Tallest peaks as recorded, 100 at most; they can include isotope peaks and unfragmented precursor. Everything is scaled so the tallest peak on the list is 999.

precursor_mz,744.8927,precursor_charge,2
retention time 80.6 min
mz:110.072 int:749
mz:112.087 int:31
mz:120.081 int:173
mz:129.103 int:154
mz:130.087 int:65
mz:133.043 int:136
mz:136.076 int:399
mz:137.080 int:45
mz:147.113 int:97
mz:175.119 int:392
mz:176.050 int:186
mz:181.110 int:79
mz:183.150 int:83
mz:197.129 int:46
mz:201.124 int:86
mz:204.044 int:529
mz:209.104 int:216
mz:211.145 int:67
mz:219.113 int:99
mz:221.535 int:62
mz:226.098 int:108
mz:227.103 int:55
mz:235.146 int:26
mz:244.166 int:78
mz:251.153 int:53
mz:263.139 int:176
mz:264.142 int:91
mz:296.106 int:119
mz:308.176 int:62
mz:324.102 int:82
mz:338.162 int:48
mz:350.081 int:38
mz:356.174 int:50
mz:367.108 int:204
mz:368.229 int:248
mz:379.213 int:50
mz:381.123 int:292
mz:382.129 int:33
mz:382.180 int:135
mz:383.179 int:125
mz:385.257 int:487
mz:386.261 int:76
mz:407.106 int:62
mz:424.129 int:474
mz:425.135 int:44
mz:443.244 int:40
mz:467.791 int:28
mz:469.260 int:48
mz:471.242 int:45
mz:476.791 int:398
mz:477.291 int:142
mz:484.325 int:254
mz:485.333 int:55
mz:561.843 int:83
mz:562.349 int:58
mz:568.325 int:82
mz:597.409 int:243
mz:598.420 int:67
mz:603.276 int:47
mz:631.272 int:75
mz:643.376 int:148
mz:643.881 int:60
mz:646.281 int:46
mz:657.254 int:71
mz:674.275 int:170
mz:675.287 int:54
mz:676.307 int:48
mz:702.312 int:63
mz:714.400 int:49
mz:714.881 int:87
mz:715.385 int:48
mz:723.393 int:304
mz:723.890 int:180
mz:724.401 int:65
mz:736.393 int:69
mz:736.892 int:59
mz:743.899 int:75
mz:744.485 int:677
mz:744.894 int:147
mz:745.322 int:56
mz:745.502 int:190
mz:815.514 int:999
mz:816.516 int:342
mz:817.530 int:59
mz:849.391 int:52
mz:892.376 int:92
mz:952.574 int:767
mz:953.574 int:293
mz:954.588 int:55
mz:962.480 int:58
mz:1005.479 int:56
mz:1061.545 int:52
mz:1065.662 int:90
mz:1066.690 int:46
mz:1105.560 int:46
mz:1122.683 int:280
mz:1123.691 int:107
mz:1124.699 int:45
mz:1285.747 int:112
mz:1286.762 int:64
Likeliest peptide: (+43.01)-C(+57.02)YGLHAFIVPIR, probability 99%
Mods: carbamylation on the N-terminus and carbamidomethylation on C1
Formula: C69H105N19O16S
Protein: Peroxisomal acyl-coenzyme A oxidase 1 (ACOX1, Q15067)
Position in protein: 199-210
Observed mass: 1487.771 Da
Order taken from the database: A6-F7, P10-I11
Annotation: 110.072 is immonium H, 112.087 is immonium R-NH3, 120.081 is immonium F, 133.043 is immonium C(cam), 136.076 is immonium Y, 137.080 is immonium Y iso1, 175.119 is y1, 176.050 is a1, 181.110 is internal-HA-CO, 183.150 is internal-PI-CO, 197.129 is internal-VP, 204.044 is b1, 209.104 is internal-HA, 211.145 is internal-PI, 219.113 is internal-AF, 251.153 is internal-LH, 356.174 is internal-HAF, 367.108 is b2, 368.229 is y3-NH3, 379.213 is internal-GLHA, 385.257 is y3, 386.261 is y3 iso1, 424.129 is b3, 425.135 is b3 iso1, 469.260 is internal-LHAF, 476.791 is y8++, 477.291 is y8++ iso1, 484.325 is y4, 485.333 is y4 iso1, 561.843 is y10++, 562.349 is y10++ iso1, 597.409 is y5, 643.376 is y11++, 643.881 is y11++ iso1, 646.281 is a5, 674.275 is b5, 744.894 is precursor++, 815.514 is y7, 816.516 is y7 iso1, 892.376 is b7, 952.574 is y8, 953.574 is y8 iso1, 1065.662 is y9, 1122.683 is y10, 1123.691 is y10 iso1, 1124.699 is y10 iso2, 1285.747 is y11

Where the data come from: The sample derives from Homo sapiens. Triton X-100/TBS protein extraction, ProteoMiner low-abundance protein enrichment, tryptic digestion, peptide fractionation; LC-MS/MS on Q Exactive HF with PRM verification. Sample conditions: material: liver tissue; method: LC-MS/MS, Q Exactive HF. Protein digestion was performed with trypsin. The peptide ions were fragmented by HCD.